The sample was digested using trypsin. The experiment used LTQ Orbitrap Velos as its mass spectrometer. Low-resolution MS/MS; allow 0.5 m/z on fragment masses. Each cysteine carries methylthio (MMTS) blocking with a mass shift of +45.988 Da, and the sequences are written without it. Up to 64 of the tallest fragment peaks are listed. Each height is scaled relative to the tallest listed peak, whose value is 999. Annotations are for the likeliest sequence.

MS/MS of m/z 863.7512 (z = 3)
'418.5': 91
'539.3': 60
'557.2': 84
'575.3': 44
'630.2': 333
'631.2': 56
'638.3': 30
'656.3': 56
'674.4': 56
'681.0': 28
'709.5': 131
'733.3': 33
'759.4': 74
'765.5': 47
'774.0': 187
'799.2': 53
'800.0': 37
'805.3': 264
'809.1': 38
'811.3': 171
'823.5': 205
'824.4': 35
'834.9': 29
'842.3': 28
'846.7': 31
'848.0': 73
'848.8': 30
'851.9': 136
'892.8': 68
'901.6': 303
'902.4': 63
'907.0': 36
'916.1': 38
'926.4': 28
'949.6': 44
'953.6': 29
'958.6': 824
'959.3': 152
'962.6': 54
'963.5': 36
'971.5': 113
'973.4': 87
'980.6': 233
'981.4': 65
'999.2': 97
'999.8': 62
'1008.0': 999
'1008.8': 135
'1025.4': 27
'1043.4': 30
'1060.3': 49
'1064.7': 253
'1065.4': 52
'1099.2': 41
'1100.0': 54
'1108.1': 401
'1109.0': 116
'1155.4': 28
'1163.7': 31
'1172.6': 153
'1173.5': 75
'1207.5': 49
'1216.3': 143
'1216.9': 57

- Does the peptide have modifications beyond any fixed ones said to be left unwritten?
  No reportable modification.

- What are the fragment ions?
  y4 at 418.5 | y6 +PD at 630.2 | y7 +E at 759.4 | y9 +LT at 973.4 | y12²⁺ +HYS at 681.0 | y13²⁺ +G at 709.5 | y14²⁺ +E at 774.0 | y15²⁺ +V at 823.5 | y17²⁺ +GV at 901.6 | y18²⁺ +N at 958.6 | y19²⁺ +V at 1008.0 | y20²⁺ +L at 1064.7 | y21²⁺ +S at 1108.1 | y23²⁺ +SE at 1216.3 | y23³⁺ at 811.3 | b6 at 575.3 | b7 +V at 674.4 | b16²⁺ at 809.1 | b18²⁺ +LT at 916.1 | b19²⁺ +E at 980.6 | y19-H2O²⁺ at 999.2 | b6-H2O at 557.2 | b19-H2O²⁺ at 971.5 | b12 or y22²⁺ at 1172.6 | y6 isotope at 631.2

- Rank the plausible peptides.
    SASESLVNGVVEGHYSLTEPDGSVR	almost certain